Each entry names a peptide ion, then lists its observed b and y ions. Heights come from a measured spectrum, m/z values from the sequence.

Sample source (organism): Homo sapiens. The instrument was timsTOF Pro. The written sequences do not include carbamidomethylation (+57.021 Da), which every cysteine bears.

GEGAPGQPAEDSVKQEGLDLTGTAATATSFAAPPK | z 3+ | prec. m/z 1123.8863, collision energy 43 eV
• 315.130 — 5117 b4;
• 341.218 — 10000 y3;
• 412.255 — 5273 y4;
• 469.204 — 4729 b6;
• 531.285 — 3101 y11 2+;
• 597.263 — 4187 b7;
• 694.315 — 6587 b8;
• 717.393 — 3799 y7;
• 752.904 — 4573 y16 2+;
• 765.353 — 5581 b9;
• 818.441 — 2094 y8;
• 889.478 — 6665 y9;
• 990.525 — 2249 y10;
• 1009.422 — 3567 b11;
• 1040.495 — 3022 b21 2+;
• 1061.563 — 2637 y11;
• 1132.600 — 3411 y12;
• 1190.567 — 7363 b25 2+;
• 1241.091 — 3953 b26 2+;
• 1387.198 — 5967 y28 2+;
• 1391.717 — 1628 y15

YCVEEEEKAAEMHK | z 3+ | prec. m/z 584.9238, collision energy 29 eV
• 284.172 — 8838 y2;
• 324.101 — 6919 b2;
• 407.716 — 6094 y7 2+;
• 415.212 — 4177 y3;
• 423.170 — 3494 b3;
• 472.237 — 8354 y8 2+;
• 536.758 — 7056 y9 2+;
• 544.255 — 4795 y4;
• 601.280 — 4795 y10 2+;
• 615.292 — 6230 y5;
• 665.801 — 10000 y11 2+;
• 681.255 — 3152 b5;
• 686.329 — 2739 y6;
• 715.335 — 6919 y12 2+;
• 795.350 — 5068 y13 2+;
• 810.297 — 1781 b6;
• 814.424 — 3767 y7;
• 943.467 — 3220 y8;
• 1138.472 — 3289 b9;
• 1201.552 — 2808 y10;
• 1330.594 — 4932 y11

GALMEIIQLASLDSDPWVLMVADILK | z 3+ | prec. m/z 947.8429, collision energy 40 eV
• 242.150 — 7227 b3;
• 502.233 — 10000 b5;
• 559.345 — 4119 y5;
• 615.317 — 6221 b6;
• 642.873 — 5630 y11 2+;
• 658.413 — 5884 y6;
• 700.386 — 7900 y12 2+;
• 728.401 — 840 b7;
• 789.454 — 3950 y7;
• 901.474 — 756 y16 2+;
• 969.544 — 1765 b9;
• 1040.581 — 5293 b10;
• 1284.738 — 2773 y11;
• 1601.824 — 756 y14

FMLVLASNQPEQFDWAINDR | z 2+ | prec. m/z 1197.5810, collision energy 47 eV
• 279.116 — 10000 b2;
• 290.146 — 4451 y2;
• 392.200 — 5679 b3;
• 404.189 — 9482 y3;
• 491.269 — 3999 b4;
• 517.273 — 5869 y4;
• 588.310 — 4646 y5;
• 604.353 — 6646 b5;
• 675.390 — 8193 b6;
• 762.422 — 5288 b7;
• 774.389 — 4258 y6;
• 876.465 — 3484 b8;
• 889.416 — 3806 y7;
• 1004.523 — 4517 b9;
• 1036.485 — 3677 y8;
• 1101.576 — 4580 b10;
• 1164.543 — 2000 y9;
• 1390.639 — 3225 y11

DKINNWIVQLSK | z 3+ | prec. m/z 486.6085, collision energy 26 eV
• 234.145 — 2517 y2;
• 347.229 — 5034 y3;
• 357.213 — 5894 b3;
• 386.193 — 5498 b6 2+;
• 471.256 — 4238 b4;
• 475.287 — 5894 y4;
• 574.356 — 9272 y5;
• 585.299 — 2847 b5;
• 687.440 — 10000 y6;
• 771.378 — 1920 b6;
• 873.519 — 3577 y7;
• 884.462 — 4370 b7;
• 983.531 — 596 b8

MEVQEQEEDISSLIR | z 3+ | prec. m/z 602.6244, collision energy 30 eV
• 261.090 — 6025 b2;
• 360.159 — 6797 b3;
• 401.287 — 3462 y3;
• 488.217 — 1603 b4;
• 488.319 — 10000 y4;
• 575.351 — 7563 y5;
• 617.260 — 4680 b5;
• 688.435 — 5898 y6;
• 745.319 — 3206 b6;
• 803.462 — 5513 y7;
• 874.361 — 3655 b7;
• 932.505 — 1346 y8;
• 1003.404 — 1346 b8;
• 1118.431 — 1282 b9;
• 1318.649 — 3525 y11

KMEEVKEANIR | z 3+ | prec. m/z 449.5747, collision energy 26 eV
• 365.714 — 6860 y6 2+;
• 402.246 — 1204 y3;
• 415.248 — 10000 y7 2+;
• 473.239 — 5811 b8 2+;
• 473.283 — 7275 y4;
• 518.228 — 3665 b4;
• 544.291 — 3718 y9 2+;
• 602.326 — 9268 y5;
• 609.811 — 5498 y10 2+;
• 617.296 — 3508 b5;
• 730.421 — 2722 y6;
• 829.489 — 4661 y7;
• 958.532 — 2408 y8;
• 1059.514 — 2303 b9;
• 1087.574 — 5967 y9

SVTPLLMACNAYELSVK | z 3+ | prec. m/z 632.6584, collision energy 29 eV
• 575.340 — 10000 y5;
• 738.403 — 7500 y6;
• 809.440 — 8281 y7;
• 923.483 — 9688 y8;
• 1083.514 — 7656 y9

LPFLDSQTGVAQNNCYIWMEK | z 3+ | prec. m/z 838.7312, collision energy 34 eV
• 276.155 — 5939 y2;
• 358.213 — 5392 b3;
• 407.196 — 5859 y3;
• 471.297 — 10000 b4;
• 515.230 — 6483 y7 2+;
• 586.324 — 5392 b5;
• 593.275 — 9765 y4;
• 673.356 — 1718 b6;
• 693.302 — 6171 y10 2+;
• 706.359 — 3906 y5;
• 801.414 — 4141 b7;
• 869.423 — 2423 y6;
• 902.462 — 3282 b8;
• 959.483 — 6644 b9;
• 1058.552 — 3906 b10;
• 1129.589 — 4530 b11;
• 1143.496 — 3359 y8;
• 1201.051 — 8127 y20 2+;
• 1257.539 — 3359 y9;
• 1257.647 — 2656 b12;
• 1385.598 — 1876 y10;
• 1456.635 — 1485 y11

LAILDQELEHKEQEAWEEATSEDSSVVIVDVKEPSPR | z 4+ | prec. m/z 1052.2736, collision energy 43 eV
• 272.172 — 4268 y2;
• 456.257 — 10000 y4;
• 464.248 — 3950 y8 2+;
• 526.324 — 6304 b5;
• 585.299 — 3057 y5;
• 669.393 — 4905 y12 2+;
• 713.394 — 4268 y6;
• 812.462 — 2866 y7;
• 813.938 — 4204 y15 2+;
• 874.447 — 3950 b15 2+;
• 1008.018 — 4331 y19 2+;
• 1026.558 — 2229 y9;
• 1032.008 — 3313 b17 2+;
• 1096.529 — 3757 b18 2+;
• 1139.642 — 1783 y10;
• 1230.100 — 7324 y22 2+

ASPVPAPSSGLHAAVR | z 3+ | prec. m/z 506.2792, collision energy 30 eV
• 345.224 — 6641 y3;
• 405.733 — 3706 y8 2+;
• 416.262 — 2162 y4;
• 449.249 — 2974 y9 2+;
• 497.775 — 10000 y10 2+;
• 533.294 — 3899 y11 2+;
• 551.288 — 1892 b12 2+;
• 553.320 — 6987 y5;
• 631.354 — 3242 y13 2+;
• 666.405 — 2471 y6;
• 723.397 — 2588 y15 2+;
• 723.426 — 1544 y7;
• 810.458 — 2046 y8;
• 897.490 — 2317 y9;
• 994.543 — 2703 y10;
• 1065.580 — 1274 y11;
• 1162.633 — 3049 y12